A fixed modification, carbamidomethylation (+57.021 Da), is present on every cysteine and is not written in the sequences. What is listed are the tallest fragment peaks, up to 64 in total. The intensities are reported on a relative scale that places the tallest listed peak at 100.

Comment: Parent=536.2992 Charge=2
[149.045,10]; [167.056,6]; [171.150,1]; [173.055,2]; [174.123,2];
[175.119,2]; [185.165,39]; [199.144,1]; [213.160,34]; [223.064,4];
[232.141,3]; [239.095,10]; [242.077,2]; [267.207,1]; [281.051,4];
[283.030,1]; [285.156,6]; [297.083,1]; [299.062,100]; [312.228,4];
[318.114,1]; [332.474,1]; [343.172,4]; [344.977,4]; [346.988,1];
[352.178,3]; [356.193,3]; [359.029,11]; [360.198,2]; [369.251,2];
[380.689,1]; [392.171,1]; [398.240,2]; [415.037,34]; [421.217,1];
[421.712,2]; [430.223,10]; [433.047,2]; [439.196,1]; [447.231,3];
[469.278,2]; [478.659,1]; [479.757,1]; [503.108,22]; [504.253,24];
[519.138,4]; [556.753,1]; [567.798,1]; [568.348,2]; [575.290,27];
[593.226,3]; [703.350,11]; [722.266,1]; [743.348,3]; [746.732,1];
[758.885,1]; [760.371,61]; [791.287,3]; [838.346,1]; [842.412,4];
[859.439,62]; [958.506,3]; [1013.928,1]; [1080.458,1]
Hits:
1) LVVGQAGSQGR: confident, 99%
Modified residues: none
Share of listed intensity explained: 56%
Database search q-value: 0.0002
Organism: Dehalococcoides mccartyi
Ions assigned:
[149.045,10] [unassigned]; [167.056,6] [unassigned]; [171.150,1] [VV-CO internal]; [173.055,2] [unassigned]; [174.123,2] [unassigned];
[175.119,2] [y1]; [185.165,39] [a2]; [199.144,1] [VV internal]; [213.160,34] [b2]; [223.064,4] [unassigned];
[232.141,3] [y2]; [239.095,10] [unassigned]; [242.077,2] [unassigned]; [267.207,1] [unassigned]; [281.051,4] [unassigned];
[283.030,1] [unassigned]; [285.156,6] [VGQ internal]; [297.083,1] [unassigned]; [299.062,100] [unassigned]; [312.228,4] [b3];
[318.114,1] [unassigned]; [332.474,1] [unassigned]; [343.172,4] [y3-NH3]; [344.977,4] [unassigned]; [346.988,1] [unassigned];
[352.178,3] [y7++]; [356.193,3] [VGQA internal]; [359.029,11] [unassigned]; [360.198,2] [y3]; [369.251,2] [b4];
[380.689,1] [y8++]; [392.171,1] [unassigned]; [398.240,2] [unassigned]; [415.037,34] [unassigned]; [421.217,1] [y9-H2O++];
[421.712,2] [y9-NH3++]; [430.223,10] [y9++]; [433.047,2] [unassigned]; [439.196,1] [unassigned]; [447.231,3] [y4];
[469.278,2] [unassigned]; [478.659,1] [unassigned]; [479.757,1] [y10++]; [503.108,22] [unassigned]; [504.253,24] [y5];
[519.138,4] [unassigned]; [556.753,1] [unassigned]; [567.798,1] [unassigned]; [568.348,2] [b6]; [575.290,27] [y6];
[593.226,3] [unassigned]; [703.350,11] [y7]; [722.266,1] [unassigned]; [743.348,3] [y8-NH3]; [746.732,1] [unassigned];
[758.885,1] [unassigned]; [760.371,61] [y8]; [791.287,3] [unassigned]; [838.346,1] [unassigned]; [842.412,4] [y9-NH3];
[859.439,62] [y9]; [958.506,3] [y10]; [1013.928,1] [unassigned]; [1080.458,1] [unassigned]

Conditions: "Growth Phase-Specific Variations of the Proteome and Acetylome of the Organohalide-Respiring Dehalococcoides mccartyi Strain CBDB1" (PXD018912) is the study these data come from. Origin (species): Dehalococcoides mccartyi CBDB1. Sample details: strain: CBDB1; material: cells; medium: carbonate-buffered synthetic medium with acetate, hydrogen and 1,2,3-trichlorobenzene. Proteins were subjected to digestion with trypsin.